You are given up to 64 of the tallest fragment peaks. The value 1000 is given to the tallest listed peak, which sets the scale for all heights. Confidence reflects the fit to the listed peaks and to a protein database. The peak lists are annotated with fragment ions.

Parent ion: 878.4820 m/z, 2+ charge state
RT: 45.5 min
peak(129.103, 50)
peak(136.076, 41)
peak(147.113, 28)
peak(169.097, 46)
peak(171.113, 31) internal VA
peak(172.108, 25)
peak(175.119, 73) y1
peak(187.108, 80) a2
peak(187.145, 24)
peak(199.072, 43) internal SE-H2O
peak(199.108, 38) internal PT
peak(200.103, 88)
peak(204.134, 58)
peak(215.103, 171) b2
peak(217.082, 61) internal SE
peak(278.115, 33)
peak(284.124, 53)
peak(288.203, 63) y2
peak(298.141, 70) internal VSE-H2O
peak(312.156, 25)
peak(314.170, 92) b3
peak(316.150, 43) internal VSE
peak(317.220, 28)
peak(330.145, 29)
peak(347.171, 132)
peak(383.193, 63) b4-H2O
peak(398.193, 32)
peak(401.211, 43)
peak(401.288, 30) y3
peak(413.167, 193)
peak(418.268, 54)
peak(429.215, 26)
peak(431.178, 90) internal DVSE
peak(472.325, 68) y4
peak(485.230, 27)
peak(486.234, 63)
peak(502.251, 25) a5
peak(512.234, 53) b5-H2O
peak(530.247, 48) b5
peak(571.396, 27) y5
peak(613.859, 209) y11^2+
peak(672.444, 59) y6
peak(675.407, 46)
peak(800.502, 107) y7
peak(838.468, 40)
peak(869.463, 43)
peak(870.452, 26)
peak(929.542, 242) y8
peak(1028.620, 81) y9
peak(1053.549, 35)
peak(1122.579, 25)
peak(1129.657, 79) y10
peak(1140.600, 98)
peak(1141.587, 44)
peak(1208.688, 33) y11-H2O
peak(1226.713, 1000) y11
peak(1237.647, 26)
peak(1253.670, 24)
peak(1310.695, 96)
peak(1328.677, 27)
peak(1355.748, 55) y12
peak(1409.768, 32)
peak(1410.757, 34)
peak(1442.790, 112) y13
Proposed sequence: VDVSEPTVEQTVAILR
Estimated probability: 90%
Modified residues: none
Explained intensity: 65%
Neutral mass: 1754.949 Da
Order taken from the database: V1-D2

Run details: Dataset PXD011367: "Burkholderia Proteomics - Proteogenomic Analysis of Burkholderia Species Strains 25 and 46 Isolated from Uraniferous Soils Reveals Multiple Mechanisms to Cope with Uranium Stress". This one is from Burkholderia sp. H5.7(2011). Two Burkholderia strains isolated from uranium-contaminated soil were grown in microcosms with or without uranyl nitrate to study how they cope with uranium stress. Cell proteomes from treated and untreated cultures at day 1, the time of maximum uranium depletion, were compared by label-free shotgun proteomics alongside genome sequencing. The sample was digested using trypsin. Analysis was carried out on Q Exactive.